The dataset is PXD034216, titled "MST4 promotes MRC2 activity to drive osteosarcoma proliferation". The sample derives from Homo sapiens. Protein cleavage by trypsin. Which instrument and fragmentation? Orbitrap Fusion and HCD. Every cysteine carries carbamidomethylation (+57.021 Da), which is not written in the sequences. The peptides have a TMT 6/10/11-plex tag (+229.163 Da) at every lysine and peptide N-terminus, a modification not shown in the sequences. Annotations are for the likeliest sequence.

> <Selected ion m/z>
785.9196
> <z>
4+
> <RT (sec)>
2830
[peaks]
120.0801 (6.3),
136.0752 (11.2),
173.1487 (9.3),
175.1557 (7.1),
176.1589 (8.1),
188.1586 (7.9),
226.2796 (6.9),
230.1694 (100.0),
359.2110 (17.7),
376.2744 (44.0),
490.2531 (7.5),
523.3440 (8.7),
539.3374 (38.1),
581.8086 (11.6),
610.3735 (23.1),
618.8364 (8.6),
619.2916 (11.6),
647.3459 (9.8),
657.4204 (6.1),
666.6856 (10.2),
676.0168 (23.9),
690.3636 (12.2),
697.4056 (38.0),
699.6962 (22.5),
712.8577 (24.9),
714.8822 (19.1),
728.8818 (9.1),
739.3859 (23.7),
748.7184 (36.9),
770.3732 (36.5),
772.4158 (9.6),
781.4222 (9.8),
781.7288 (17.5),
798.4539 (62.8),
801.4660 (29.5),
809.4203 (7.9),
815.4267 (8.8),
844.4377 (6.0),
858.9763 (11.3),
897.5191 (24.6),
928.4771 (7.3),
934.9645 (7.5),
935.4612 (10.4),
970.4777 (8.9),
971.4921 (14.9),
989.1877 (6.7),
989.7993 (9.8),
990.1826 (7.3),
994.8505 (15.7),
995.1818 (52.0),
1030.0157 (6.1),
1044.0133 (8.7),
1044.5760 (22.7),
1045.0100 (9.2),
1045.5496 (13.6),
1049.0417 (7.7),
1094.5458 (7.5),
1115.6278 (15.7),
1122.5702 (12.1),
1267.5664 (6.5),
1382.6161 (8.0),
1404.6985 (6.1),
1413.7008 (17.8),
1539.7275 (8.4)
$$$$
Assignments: 376.2744 is y1, 539.3374 is y2, 610.3735 is y3, 697.4056 is y4, 798.4539 is y5, 897.5191 is y6, 1044.5760 is y7, 1115.6278 is y8, 801.4660 is y10++, 858.9763 is y11++, 359.2110 is b1, 490.2531 is b2, 619.2916 is b3, 581.8086 is b6++, 712.8577 is b8++, 1539.7275 is b9, 770.3732 is b9++, 676.0168 is b11+++, 1049.0417 is b12++, 699.6962 is b12+++, 1122.5702 is b13++, 748.7184 is b13+++, 781.7288 is b14+++, 815.4267 is b15+++, 844.4377 is b16+++, 1045.5496 is y14-H2O++, 781.4222 is precursor-H2O++++, 120.0801 is imm(F), 136.0752 is imm(Y), 230.1694 is tag ion
Sequence: EMEKGEFDDKEAFVTSAYK
Confidence: very high, 99%
Lower-ranked matches: nothing close
Modifications: only the fixed ones
Chemical formula: C130[13C]16H226N26[15N]4O43S
Precursor mass error: -2.1 ppm
Matched intensity: 65%
Backbone bonds with an ion: 14 of 18
Protein: Nuclear speckle splicing regulatory protein 1 (NSRP1, Q9H0G5)